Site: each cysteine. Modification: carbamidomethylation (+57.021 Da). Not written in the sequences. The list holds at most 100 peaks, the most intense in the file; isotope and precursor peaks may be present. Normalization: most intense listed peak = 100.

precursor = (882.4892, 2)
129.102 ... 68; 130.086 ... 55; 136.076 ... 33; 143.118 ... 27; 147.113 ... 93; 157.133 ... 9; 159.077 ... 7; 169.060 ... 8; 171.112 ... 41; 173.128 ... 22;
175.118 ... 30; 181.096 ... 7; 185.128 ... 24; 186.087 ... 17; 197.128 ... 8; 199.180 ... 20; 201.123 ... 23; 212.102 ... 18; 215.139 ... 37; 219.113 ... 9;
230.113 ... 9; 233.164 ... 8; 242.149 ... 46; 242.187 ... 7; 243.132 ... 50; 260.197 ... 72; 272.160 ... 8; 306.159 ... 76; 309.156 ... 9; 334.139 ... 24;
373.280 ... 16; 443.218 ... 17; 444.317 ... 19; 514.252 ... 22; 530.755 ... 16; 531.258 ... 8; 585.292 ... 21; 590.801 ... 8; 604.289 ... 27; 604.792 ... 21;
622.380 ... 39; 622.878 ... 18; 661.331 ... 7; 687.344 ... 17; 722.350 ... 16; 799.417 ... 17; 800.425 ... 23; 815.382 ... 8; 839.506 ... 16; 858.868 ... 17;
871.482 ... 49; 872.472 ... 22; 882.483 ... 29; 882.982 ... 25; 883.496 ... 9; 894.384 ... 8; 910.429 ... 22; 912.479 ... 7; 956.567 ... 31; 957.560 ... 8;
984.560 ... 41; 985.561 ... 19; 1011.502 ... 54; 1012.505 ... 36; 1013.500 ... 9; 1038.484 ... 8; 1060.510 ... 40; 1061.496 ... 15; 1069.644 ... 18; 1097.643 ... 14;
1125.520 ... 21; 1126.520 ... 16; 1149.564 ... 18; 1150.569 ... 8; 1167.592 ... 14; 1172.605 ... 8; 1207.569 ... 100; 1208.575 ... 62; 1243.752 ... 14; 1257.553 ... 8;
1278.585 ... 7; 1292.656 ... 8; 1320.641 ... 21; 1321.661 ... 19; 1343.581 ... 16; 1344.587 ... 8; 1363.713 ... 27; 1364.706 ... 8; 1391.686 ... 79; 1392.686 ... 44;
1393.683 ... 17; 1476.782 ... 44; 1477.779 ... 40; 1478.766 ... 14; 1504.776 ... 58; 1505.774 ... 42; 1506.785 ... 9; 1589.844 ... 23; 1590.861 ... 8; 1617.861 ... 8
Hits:
#1 LEYDPNRTAFIALIK	0.50
#2 LEYDPNRTAFIALLK	0.50
The I/L forms fit the peaks equally well.
Fragment assignments for the leading candidate: {"1207.569": "b10", "147.113": "y1", "1391.686": "b12", "260.197": "y2", "129.102": "y1-H2O", "1208.575": "b10 isotope", "1504.776": "b13", "130.086": "y1-NH3", "243.132": "b2", "1476.782": "a13", "1392.686": "b12 isotope", "1505.774": "b13 isotope", "1060.510": "b9", "1477.779": "a13 isotope", "622.380": "y11++", "215.139": "a2", "136.076": "imm Y", "882.483": "precursor++", "604.289": "b10++", "882.982": "precursor++ isotope", "800.425": "b14-H2O++", "604.792": "b10++ isotope", "1320.641": "b11", "444.317": "y4", "622.878": "y11++ isotope", "1393.683": "b12 2nd isotope", "687.344": "b12-H2O++", "530.755": "b9++", "373.280": "y3", "1243.752": "y11", "1506.785": "b13 2nd isotope", "531.258": "b9++ isotope", "1292.656": "a11", "1617.861": "b14", "242.187": "y2-H2O"}

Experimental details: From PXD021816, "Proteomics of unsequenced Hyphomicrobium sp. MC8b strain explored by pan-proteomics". The origin of the sample is Hyphomicrobium sp. MC8b. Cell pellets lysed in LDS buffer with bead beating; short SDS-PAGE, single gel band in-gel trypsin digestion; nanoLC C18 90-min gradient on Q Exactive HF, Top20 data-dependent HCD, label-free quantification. The enzyme used for digestion was trypsin. The instrument was Q Exactive HF.